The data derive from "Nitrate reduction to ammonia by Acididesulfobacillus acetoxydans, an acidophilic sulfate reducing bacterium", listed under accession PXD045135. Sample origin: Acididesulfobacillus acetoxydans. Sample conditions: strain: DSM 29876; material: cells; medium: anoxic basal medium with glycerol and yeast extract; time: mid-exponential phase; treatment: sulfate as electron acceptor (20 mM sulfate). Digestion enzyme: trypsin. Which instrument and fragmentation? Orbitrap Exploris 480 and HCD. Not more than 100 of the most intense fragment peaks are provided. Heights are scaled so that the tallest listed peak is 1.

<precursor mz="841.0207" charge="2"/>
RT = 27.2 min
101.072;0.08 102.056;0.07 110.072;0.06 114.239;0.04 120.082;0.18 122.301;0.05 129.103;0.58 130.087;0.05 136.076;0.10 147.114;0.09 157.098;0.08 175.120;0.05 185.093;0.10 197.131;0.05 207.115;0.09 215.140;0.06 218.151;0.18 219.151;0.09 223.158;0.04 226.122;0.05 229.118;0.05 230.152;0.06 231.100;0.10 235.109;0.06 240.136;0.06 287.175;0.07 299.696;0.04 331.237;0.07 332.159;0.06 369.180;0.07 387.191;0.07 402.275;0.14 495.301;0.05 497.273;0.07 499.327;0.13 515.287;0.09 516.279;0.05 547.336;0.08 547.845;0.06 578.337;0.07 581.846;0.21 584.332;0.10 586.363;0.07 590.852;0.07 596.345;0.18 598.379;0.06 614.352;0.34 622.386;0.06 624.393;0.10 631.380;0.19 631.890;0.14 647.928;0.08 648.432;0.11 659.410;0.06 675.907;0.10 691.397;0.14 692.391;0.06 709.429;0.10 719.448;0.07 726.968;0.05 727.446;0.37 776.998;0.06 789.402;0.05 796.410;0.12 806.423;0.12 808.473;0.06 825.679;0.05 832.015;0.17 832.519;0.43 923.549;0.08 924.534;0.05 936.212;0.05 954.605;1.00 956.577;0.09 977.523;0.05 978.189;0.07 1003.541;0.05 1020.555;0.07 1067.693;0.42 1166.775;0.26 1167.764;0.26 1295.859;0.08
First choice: EVGTKVIPVVASVALAK (secure)
Calculated mass: 1680.0186 Da | Precursor error: +4.9 ppm | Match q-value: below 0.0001 | Protein's organism: Acididesulfobacillus acetoxydans | Observed mass: 1680.027 Da | Residues whose order the peaks leave open: E1-V2, G3-T4, P8-V9
Peak identities:
102.056  a1
129.103  y1-18
130.087  y1-17
147.114  y1
157.098  int VG
197.131  int PV
218.151  y2
229.118  b2
230.152  int TK
287.175  int GTK
331.237  y3
369.180  b4-18
387.191  b4
402.275  y4
497.273  b5-18
515.287  b5
547.336  b11^2
581.846  b12-18^2
586.363  a6
590.852  b12^2
596.345  b6-18
614.352  b6
631.380  b13-18^2
647.928  y13^2
648.432  y13^2 iso1
659.410  y7
675.907  b14^2
709.429  b7-18
726.968  y15^2
727.446  b7
832.015  parent-18^2
832.519  parent-17^2
923.549  b9
954.605  y10
1067.693  y11
1166.775  y12